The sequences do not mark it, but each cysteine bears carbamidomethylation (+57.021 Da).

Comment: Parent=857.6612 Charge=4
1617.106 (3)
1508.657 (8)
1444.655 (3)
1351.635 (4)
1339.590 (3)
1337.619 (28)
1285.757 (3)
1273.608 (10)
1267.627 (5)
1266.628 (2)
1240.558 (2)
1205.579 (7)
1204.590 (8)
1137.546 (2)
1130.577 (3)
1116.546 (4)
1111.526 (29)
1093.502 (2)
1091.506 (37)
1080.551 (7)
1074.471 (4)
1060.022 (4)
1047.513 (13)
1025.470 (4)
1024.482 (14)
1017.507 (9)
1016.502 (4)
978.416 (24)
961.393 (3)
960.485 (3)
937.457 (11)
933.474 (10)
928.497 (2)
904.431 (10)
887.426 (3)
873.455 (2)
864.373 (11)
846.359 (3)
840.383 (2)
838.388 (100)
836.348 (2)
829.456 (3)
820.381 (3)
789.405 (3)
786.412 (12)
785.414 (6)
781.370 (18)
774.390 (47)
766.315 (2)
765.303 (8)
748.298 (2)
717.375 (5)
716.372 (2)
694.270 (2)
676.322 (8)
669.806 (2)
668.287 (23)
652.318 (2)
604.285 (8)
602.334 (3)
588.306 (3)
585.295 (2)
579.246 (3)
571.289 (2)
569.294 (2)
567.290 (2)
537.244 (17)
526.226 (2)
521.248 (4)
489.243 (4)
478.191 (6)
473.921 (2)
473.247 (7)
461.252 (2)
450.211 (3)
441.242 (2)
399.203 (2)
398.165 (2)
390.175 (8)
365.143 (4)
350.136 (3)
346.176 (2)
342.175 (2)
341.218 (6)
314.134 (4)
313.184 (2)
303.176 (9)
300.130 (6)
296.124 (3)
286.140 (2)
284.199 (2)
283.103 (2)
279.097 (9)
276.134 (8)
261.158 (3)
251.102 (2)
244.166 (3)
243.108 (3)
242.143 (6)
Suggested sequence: YDAQTDAVNIIFQNVVQGNPESSVGLMSM(+15.99)AGR [98%]
Modifications: oxidation on M29; Mass error: -0.8 ppm; Intensity explained: 73%; Bonds covered: 23 of 31; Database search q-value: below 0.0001; Protein match: VWFA domain-containing protein (SMACR_00467, A0A8S9A381); Protein positions: 26-57; Observed mass: 3426.616 Da; Residues the ladder does not order: Y1-D2, Q13-Q17, G18-N19, A30-R32
Interpreted peaks: y3 = 303.176 | y4 = 450.211 | y5 = 537.244 | y6 = 668.287 | y7 = 781.370 | y8 = 838.388 | y9 = 937.457 | y10 = 1024.482 | y11 = 1111.526 | y12 = 1240.558 | y13 = 1337.619 | y15 = 1508.657 | b2 = 279.097 | b3 = 350.136 | b4 = 478.191 | b5 = 579.246 | b6 = 694.270 | b7 = 765.303 | b8 = 864.373 | b9 = 978.416 | b10 = 1091.506 | b11 = 1204.590 | b12 = 1351.635 | y5-CH4SO = 473.247 | y6-CH4SO = 604.285 | y7-CH4SO = 717.375 | y8-CH4SO = 774.390 | y8-H2O = 820.381 | y9-CH4SO = 873.455 | y11-H2O = 1093.502 | y24-H2O²⁺ = 1273.608 | b8-H2O = 846.359 | b9-NH3 = 961.393 | b10-NH3 = 1074.471 | a2 = 251.102 | int QN = 243.108 | int IF = 261.158 | int FQ = 276.134 | int PES-H2O = 296.124 | int QGN = 300.130 | int NVV = 313.184 | int PES = 314.134 | int NII = 341.218 | int QNV = 342.175 | int FQN = 390.175 | int GNPE = 398.165 | int QNVV = 441.242 | int FQNV = 489.243
Probably co-isolated: GIDLDALLDLGSDELR [z=2] - b3 = 286.140 | y6 = 676.322 | y7 = 789.405 | y8 = 904.431

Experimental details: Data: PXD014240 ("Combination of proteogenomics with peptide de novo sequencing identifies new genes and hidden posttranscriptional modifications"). Species sampled: Sordaria macrospora. Conditions of this sample: strain: R19027 (wild type); genotype: wild type; genome: PRJNA391581; material: mycelium; time: 7 days; medium: BMM liquid medium; method: trypsin digestion, pH 8. Protein digestion was performed with trypsin.